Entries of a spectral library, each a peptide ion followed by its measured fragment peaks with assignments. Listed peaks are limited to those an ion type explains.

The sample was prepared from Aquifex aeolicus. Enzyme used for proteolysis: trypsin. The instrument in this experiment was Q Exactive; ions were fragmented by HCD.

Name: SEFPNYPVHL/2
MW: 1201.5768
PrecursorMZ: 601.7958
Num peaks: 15
189.087 441 a2
197.128 84 PV internal
212.102 252 PN internal
217.081 999 b2
269.161 427 y2
334.186 130 PVH internal
375.167 202 PNY internal
420.224 693 y7²⁺
465.283 549 y4
493.757 156 y8²⁺
571.289 198 PNYPV internal
628.344 260 y5
742.389 294 y6
839.436 756 y7
986.505 190 y8
Probability correct: 99%

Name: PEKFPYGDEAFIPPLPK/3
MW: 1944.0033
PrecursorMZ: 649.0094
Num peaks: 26
183.149 59 IP-CO internal
195.113 49 PP internal
199.108 68 a2
201.087 66 EA internal
211.144 64 IP internal
226.154 47 y2-H2O
227.102 91 b2
244.165 195 y2
276.181 103 y5²⁺
308.197 171 IPP internal
355.198 57 b3
433.168 61 PYGD internal
454.301 94 y4
467.717 42 b8²⁺
502.264 83 b4
532.240 60 b9²⁺
551.355 999 y5
567.757 106 b10²⁺
633.252 40 PYGDEA internal
641.297 40 b11²⁺
664.439 139 y6
811.508 126 y7
882.539 66 y8
1134.514 75 b10
1281.572 48 b11
1282.580 63 b11+i
Probability correct: 99%

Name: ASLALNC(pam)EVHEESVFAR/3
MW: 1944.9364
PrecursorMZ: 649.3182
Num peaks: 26
157.133 287 LA-CO internal
159.077 224 b2
173.129 194 SL-CO internal
175.119 144 y1
185.129 179 LA internal
201.123 344 SL internal
244.165 999 a3
254.149 556 b3-H2O
272.161 413 b3
298.215 112 LAL internal
343.197 176 b4
487.738 216 y8²⁺
537.272 129 y9²⁺
579.330 198 y5
680.304 127 y11-NH3²⁺
688.815 602 y11²⁺
737.319 318 y12-NH3²⁺
745.834 702 y12²⁺
802.378 791 y13²⁺
837.417 538 y7
837.899 806 y14²⁺
838.401 914 y14²⁺+i
894.445 127 y15²⁺
974.473 797 y8
1073.536 274 y9
1202.583 179 y10
Probability correct: 90%

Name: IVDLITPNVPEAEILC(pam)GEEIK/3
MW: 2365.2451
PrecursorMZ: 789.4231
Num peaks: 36
185.165 372 a2
187.108 379 VD-CO internal
197.128 120 VP internal
199.108 249 TP internal
199.180 140 LI-CO internal
212.103 500 PN internal
213.160 299 b2
215.102 187 VD internal
215.139 197 IT internal
227.102 495 PE internal
227.176 133 LI internal
229.117 114 DL internal
260.198 110 y2
298.139 180 PEA internal
311.171 395 PNV internal
313.151 123 TPN internal
328.187 598 b3
342.202 106 DLI internal
412.218 249 TPNV internal
413.275 163 a4
427.183 330 PEAE internal
441.270 345 b4
540.265 167 PEAEI internal
554.354 193 b5
575.306 456 y5
637.396 198 b6-H2O
653.350 112 PEAEIL internal
655.404 292 b6
701.353 259 y12²⁺
749.349 839 y6
862.433 787 y7
866.501 140 b8
975.523 366 y8
1104.560 272 y9
1175.593 246 y10
1401.690 999 y12
Probability correct: 90%